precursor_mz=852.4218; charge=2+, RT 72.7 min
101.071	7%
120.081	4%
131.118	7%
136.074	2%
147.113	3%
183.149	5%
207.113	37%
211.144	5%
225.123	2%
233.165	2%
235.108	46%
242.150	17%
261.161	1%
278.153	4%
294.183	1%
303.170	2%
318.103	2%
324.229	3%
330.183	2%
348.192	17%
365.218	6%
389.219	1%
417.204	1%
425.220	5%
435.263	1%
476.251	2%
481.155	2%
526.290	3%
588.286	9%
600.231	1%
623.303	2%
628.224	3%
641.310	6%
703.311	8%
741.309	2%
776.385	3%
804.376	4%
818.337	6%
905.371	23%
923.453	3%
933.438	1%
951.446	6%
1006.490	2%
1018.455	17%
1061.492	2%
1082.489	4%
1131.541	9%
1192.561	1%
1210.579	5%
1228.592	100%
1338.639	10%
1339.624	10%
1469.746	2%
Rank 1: SFLQPLLSDDYFMK (prob. 99%)
Chemical formula: C80H118N16O23S | Error: +0.8 ppm | Share of listed intensity explained: 87% | Bond coverage: 12 of 13
Fragment ions: 101.071 immonium Q, 120.081 immonium F, 136.074 immonium Y, 147.113 y1, 183.149 int. PL-CO, 207.113 a2, 211.144 int. PL, 233.165 int. FL-CO, 235.108 b2, 242.150 int. LQ, 261.161 int. FL, 278.153 y2, 324.229 int. PLL, 330.183 b3-H2O, 348.192 b3, 389.219 int. FLQ, 425.220 y3, 476.251 b4, 481.155 int. SDDY, 526.290 int. PLLSD, 588.286 y4, 641.310 int. PLLSDD, 703.311 y5, 818.337 y6, 905.371 y7, 1018.455 y8, 1131.541 y9, 1210.579 y10-H2O, 1228.592 y10, 1338.639 y11-H2O, 1339.624 y11-NH3, 1469.746 y12

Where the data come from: Digestion was done with trypsin.